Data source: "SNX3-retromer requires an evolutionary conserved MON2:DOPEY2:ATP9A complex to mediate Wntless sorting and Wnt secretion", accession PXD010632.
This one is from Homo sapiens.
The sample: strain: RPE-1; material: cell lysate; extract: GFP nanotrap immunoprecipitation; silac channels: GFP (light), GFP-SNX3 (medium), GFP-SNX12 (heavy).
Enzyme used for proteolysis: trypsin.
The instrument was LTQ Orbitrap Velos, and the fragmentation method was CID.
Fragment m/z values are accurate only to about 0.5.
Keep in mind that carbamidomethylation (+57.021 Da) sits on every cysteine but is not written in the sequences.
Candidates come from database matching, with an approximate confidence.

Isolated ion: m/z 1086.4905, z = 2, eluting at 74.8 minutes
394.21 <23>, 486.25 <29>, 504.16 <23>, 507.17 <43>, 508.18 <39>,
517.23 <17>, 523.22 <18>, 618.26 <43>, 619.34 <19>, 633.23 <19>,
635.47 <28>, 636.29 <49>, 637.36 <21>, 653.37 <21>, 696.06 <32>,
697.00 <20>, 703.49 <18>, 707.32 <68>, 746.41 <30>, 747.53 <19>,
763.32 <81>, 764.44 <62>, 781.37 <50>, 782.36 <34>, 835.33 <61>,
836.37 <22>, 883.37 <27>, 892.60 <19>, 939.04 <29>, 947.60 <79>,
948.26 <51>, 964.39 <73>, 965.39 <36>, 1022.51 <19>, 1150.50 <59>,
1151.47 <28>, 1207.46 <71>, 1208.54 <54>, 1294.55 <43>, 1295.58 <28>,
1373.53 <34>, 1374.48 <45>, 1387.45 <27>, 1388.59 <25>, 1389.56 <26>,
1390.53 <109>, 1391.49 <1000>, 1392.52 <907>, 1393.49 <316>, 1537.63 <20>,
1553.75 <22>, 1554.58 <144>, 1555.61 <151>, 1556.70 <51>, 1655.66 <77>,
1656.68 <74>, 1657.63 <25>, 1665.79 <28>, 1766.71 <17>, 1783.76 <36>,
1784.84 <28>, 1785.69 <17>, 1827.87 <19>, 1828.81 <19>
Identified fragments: y3+ = 508.18, y4+ = 636.29, y5+ = 707.32, y6+ = 835.33, y7+ = 964.39, y9+ = 1150.50, y10+ = 1207.46, y11+ = 1294.55, y12+ = 1391.49, y13+ = 1554.58, y14+ = 1655.66, y15+ = 1783.76, b4+ = 517.23, b6+ = 781.37, b8+ = 965.39, b9+ = 1022.51, b11+ = 1208.54, b16+ = 1827.87, y12-H2O+ = 1373.53, y12-NH3+ = 1374.48, y13-NH3+ = 1537.63, y15-NH3+ = 1766.71, y15-H2O++ = 883.37, b6-H2O+ = 763.32, y4+ M+1 = 637.36, y6+ M+1 = 836.37, y9+ M+1 = 1151.47, y11+ M+1 = 1295.58, y12+ M+1 = 1392.52, y13+ M+1 = 1555.61, y14+ M+1 = 1656.68, y15+ M+1 = 1784.84, b16+ M+1 = 1828.81
Proposed sequence: FIQQTYPSGGEEQAQYCR[+10.0083] [0.99]
Theoretical neutral mass: 2170.9617 Da; Precursor error: +2.2 ppm; Cleavages seen: 13 of 17; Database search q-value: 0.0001; Protein: Programmed cell death 6-interacting protein (PDCD6IP, Q8WUM4); Residues: 24-41; Order taken from the database: F1-Q3, G10-E11, C17-R18